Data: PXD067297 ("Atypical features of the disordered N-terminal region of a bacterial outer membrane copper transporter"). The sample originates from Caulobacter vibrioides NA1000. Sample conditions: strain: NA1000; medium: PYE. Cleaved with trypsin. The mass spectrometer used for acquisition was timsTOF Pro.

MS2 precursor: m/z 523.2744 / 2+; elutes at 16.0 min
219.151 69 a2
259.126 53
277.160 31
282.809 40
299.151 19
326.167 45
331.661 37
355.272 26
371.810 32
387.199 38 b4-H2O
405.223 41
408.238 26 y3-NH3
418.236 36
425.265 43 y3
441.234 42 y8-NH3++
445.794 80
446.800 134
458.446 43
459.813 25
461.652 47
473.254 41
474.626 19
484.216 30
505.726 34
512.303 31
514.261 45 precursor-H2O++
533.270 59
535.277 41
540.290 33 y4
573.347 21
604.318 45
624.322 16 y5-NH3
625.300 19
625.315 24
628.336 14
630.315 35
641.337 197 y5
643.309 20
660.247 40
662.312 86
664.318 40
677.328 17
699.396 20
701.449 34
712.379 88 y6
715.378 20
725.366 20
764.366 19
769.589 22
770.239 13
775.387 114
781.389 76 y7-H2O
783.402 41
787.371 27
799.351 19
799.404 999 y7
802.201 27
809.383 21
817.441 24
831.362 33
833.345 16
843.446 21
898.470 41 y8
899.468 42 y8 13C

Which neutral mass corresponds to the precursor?
Taking the proton mass 1.00728 off the m/z and then multiplying by 2 gives 1044.534 Da.

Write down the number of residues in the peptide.
Residues: 9.

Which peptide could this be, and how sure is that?
FVSATDHLR 99%

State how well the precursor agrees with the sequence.
The mass error is -1.0 ppm, as the calculated m/z is 523.2749.

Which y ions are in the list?
y3, y4, y5, y6, y7 and y8.

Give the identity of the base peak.
m/z 799.404 = y7; the last 7 residues (SATDHLR), charge 1+.

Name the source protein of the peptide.
UDP-N-acetylglucosamine 4,6-dehydratase/UDP-D-quinovosamine 4-dehydrogenase (CCNA_03316, A0A0H3CEK5), residues 61 to 69.